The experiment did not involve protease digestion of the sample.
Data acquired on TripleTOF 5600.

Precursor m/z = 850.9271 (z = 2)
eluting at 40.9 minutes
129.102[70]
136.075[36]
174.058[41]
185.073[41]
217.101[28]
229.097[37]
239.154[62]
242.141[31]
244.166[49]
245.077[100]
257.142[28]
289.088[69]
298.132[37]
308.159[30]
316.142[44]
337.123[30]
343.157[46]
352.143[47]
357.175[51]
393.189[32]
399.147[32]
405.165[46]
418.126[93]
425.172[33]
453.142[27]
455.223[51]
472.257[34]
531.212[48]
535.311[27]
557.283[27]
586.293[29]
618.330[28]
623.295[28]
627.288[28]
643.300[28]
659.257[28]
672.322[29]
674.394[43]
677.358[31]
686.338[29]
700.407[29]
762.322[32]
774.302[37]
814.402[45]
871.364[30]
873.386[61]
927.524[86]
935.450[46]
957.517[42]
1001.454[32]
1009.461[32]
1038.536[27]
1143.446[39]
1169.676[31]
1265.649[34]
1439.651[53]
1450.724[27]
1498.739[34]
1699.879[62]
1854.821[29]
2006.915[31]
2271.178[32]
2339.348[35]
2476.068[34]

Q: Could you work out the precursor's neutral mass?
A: Subtract 1.00728 from the m/z and multiply the result by 2: 1699.840 Da.

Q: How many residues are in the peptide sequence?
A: A total of 14 residues.

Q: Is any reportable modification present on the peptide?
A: Yes, specifically acetylation on the N-terminus.

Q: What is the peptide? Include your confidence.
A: [Acetyl]-MDELQDVQLTEIKP
Estimated confidence: secure, 99%
Alternative assignments: none close

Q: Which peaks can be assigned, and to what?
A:
m/z 244.166: y2+
m/z 700.407: y6+
m/z 927.524: y8+
m/z 174.058: b1+
m/z 289.088: b2+
m/z 418.126: b3+
m/z 531.212: b4+
m/z 659.257: b5+
m/z 774.302: b6+
m/z 873.386: b7+
m/z 1001.454: b8+
m/z 1439.651: b12-H2O+
m/z 343.157: int QDV
m/z 357.175: int LQD